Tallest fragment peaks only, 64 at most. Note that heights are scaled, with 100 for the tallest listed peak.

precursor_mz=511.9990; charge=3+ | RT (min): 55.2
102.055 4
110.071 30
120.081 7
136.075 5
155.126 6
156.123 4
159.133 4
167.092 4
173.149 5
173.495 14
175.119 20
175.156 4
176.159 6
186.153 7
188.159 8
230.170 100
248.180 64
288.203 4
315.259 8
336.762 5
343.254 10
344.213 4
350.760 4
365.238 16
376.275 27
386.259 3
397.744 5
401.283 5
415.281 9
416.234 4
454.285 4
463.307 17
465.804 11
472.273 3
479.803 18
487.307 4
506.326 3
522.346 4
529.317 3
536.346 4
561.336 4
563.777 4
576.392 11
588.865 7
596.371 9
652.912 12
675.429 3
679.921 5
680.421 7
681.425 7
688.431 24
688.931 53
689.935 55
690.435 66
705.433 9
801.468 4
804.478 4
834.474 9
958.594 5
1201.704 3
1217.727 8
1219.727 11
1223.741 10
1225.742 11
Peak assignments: {"376.28": "y1 +K(tmt)", "463.31": "y2 +S", "576.39": "y3 +I", "705.43": "y4 +E", "834.47": "y5 +E", "596.37": "y6++ +K(tmt)", "343.25": "b1 +(tmt)-L", "350.76": "b2++ +K(tmt)", "415.28": "b3++ +E", "958.59": "b4 +E", "479.80": "b4++", "536.35": "b5++ +I", "344.21": "y4-H2O++", "315.26": "a1", "506.33": "p-NH3+++", "102.06": "imm E", "230.17": "whole tag"}
Candidate peptides:
  (tmt)-LK(tmt)EEISK(tmt) | 0.98
Modifications: a TMT 6/10/11-plex tag on the N-terminus, a TMT 6/10/11-plex tag on K2 and a TMT 6/10/11-plex tag on K7 | Elemental formula: C61[13C]12H127N12[15N]3O19 | Calculated monoisotopic mass: 1532.9746 Da | Precursor error: +0.4 ppm | Intensity explained: 31% | Bonds covered: 6 of 6 | Measured neutral mass: 1532.975 Da | Residues whose order the peaks leave open: none

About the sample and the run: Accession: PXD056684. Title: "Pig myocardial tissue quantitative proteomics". Source organism: Sus scrofa domesticus. Sample details: strain: Large White; material: myocardial tissue. Cleavage enzyme: trypsin. The peptide ions were fragmented by HCD; the mass spectrometer was Orbitrap Fusion.